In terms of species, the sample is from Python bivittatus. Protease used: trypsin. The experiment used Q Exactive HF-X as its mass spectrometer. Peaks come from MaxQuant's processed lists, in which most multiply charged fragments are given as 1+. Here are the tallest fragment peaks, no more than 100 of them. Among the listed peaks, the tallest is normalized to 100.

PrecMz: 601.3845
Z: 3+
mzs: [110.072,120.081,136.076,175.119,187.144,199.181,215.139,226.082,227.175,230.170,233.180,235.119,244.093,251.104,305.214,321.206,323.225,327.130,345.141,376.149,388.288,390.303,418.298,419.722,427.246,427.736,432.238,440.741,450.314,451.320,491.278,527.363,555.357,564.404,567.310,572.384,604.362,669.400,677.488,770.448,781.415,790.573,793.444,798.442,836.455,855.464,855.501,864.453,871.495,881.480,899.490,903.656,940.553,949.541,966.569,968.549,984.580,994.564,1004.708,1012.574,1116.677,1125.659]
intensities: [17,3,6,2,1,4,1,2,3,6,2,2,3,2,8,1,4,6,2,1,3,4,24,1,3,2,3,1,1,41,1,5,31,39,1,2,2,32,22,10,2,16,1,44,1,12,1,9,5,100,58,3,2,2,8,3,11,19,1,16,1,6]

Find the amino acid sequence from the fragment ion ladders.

A neutral mass of 1801.132 Da follows from the precursor at m/z 601.3845 with charge 3+.

From a start of water plus a proton (19.018), the y ions read from the C-terminal end:
y1 451.320: +432.302 = K(+304.21)
y2 564.404: +113.084 = L/I
y3 677.488: +113.084 = L/I
y4 790.573: +113.085 = L/I
y5 903.656: +113.083 = L/I
y6 1004.708: +101.052 = T
Intact peptide (MH+) less the final y ion: 797.43 = an open gap

b series, read from the N-terminus, beginning at a proton (1.007):
b1 418.298: +417.291 = L/I with the terminal +304.21
b2 555.357: +137.059 = H
b3 669.400: +114.043 = N
b4 798.442: +129.042 = E
b5 899.490: +101.048 = T
b6 1012.574: +113.084 = L/I
b7 1125.659: +113.085 = L/I
Final b -> MH+ less water: 658.47 = an open gap

Calculated mass 1801.132 Da; matched peptide [+304.2071]-LHNETILLLK[+304.2071]. Telling L from I takes more than these masses.

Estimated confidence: near certain, 99%
Fragment matches:
m/z 110.072: immonium H
m/z 187.144: internal TI-CO
m/z 199.181: internal IL-CO
m/z 215.139: internal TI
m/z 226.082: internal NE-H2O
m/z 227.175: internal IL
m/z 244.093: internal NE
m/z 305.214: whole tag
m/z 327.130: internal NET-H2O
m/z 345.141: internal NET
m/z 390.303: a1
m/z 418.298: b1
m/z 451.320: y1
m/z 527.363: a2
m/z 555.357: b2
m/z 564.404: y2
m/z 669.400: b3
m/z 677.488: y3
m/z 770.448: a4
m/z 781.415: b4-NH3
m/z 790.573: y4
m/z 798.442: b4
m/z 871.495: a5
m/z 881.480: b5-H2O
m/z 899.490: b5
m/z 903.656: y5
m/z 984.580: a6
m/z 994.564: b6-H2O
m/z 1004.708: y6
m/z 1012.574: b6
m/z 1125.659: b7